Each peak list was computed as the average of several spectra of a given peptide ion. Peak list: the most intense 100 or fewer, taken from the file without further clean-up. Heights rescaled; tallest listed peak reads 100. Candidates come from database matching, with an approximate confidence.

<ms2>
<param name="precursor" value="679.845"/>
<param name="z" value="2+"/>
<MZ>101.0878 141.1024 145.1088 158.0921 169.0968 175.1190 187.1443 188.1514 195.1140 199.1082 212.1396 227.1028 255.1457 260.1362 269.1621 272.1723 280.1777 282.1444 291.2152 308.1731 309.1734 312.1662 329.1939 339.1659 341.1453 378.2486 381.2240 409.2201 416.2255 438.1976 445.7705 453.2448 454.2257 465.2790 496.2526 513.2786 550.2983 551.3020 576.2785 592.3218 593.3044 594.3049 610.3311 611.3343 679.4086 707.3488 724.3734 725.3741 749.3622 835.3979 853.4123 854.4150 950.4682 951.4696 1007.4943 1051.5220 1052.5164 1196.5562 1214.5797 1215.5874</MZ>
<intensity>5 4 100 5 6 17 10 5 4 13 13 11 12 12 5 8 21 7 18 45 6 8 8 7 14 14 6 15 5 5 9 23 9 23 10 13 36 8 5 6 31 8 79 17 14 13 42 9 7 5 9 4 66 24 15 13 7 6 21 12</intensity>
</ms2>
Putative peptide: [iTRAQ4plex]-YTPENPPSGPR - confident
Modified residues: an iTRAQ 4-plex tag on the N-terminus
Calculated monoisotopic mass: 1357.6748 Da
Share of listed intensity explained: 71%
Bonds covered: 10 of 10
Organism: Arabidopsis thaliana
Matched peaks: y1 (175.1190); y2 (272.1723); y3 (329.1939); y4 (416.2255); y5 (513.2786); y6 (610.3311); y7 (724.3734); y8 (853.4123); y9 (950.4682); y10 (1051.5220); b1 (308.1731); b2 (409.2201); b5 (749.3622); y1-NH3 (158.0921); y2-NH3 (255.1457); y3-NH3 (312.1662); y5-NH3 (496.2526); y6-H2O (592.3218); y6-NH3 (593.3044); y7-NH3 (707.3488); a1 (280.1777); a2 (381.2240); internal PP (195.1140); internal TP (199.1082); internal PE (227.1028); internal PPS (282.1444); internal PPSG (339.1659); internal PEN (341.1453); internal PENP (438.1976); intact tag (145.1088); b1 M+1 (309.1734); y6-NH3 M+1 (594.3049); y6 M+1 (611.3343); y7 M+1 (725.3741); y8 M+1 (854.4150); y9 M+1 (951.4696); y10 M+1 (1052.5164)

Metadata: Sampled organism(s): Arabidopsis thaliana. Method used for fragmentation: HCD.